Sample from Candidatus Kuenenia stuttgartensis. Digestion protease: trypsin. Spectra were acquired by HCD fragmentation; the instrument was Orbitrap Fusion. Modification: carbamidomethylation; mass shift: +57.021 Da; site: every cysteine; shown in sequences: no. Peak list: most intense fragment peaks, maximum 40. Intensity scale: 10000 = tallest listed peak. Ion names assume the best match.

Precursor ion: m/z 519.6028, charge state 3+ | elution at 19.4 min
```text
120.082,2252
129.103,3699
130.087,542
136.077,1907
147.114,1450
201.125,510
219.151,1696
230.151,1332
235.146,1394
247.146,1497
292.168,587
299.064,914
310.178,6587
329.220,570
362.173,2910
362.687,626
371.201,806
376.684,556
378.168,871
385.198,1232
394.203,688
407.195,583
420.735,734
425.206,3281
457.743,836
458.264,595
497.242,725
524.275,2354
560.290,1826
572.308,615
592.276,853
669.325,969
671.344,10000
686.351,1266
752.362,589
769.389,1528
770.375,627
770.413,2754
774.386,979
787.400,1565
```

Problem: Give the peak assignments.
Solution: y1 +K 147.114, y2 +Y 310.178, y3 +D 425.206, y4 +V 524.275, y5 +F 671.344, y6 +V 770.413, b2 +TK 230.151, b3 +V 329.220, b4 +E 458.264, b5 +N 572.308, b6 +N 686.351, b7 +T 787.400, b7 2+ 394.203, y1-H2O 129.103, y1-NH3 130.087, y2-H2O 292.168, y3-H2O 407.195, b6-NH3 669.325, b7-H2O 769.389, b7-NH3 770.375, b7-H2O 2+ 385.198, internal-TV 201.125, internal-VF-CO 219.151, internal-VF 247.146, internal-FVD 362.173, internal-VDY 378.168, imm(F) 120.082, imm(Y) 136.077

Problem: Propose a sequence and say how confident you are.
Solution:
* TKVENNTVFVDYK - very high

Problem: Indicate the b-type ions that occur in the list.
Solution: b2, b3, b4, b5, b6 and b7.

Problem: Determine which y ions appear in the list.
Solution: y1, y2, y3, y4, y5 and y6.